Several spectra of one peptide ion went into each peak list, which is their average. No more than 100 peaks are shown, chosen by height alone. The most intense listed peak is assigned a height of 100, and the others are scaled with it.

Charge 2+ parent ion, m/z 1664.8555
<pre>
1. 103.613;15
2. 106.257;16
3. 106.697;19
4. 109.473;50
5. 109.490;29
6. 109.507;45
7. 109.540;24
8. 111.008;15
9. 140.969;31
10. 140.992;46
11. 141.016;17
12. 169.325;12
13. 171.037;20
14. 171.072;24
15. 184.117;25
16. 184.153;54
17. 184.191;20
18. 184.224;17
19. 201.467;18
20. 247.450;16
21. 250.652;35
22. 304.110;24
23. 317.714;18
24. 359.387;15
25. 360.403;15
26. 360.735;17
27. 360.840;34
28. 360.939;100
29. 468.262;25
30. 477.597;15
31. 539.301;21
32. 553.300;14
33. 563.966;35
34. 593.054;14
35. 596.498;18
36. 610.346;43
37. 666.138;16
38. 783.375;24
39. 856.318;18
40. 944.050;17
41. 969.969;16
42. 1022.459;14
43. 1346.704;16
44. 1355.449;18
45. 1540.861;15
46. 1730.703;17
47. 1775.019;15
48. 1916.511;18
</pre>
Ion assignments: 783.38 y7 | 468.26 b1 | 539.30 b2 | 610.35 b3
Match: [iTRAQ8plex]-YAAISQDSGLVPIVEPEIMLDGEHGIDR (about even)

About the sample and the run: Biological source: Arabidopsis thaliana. These are HCD spectra.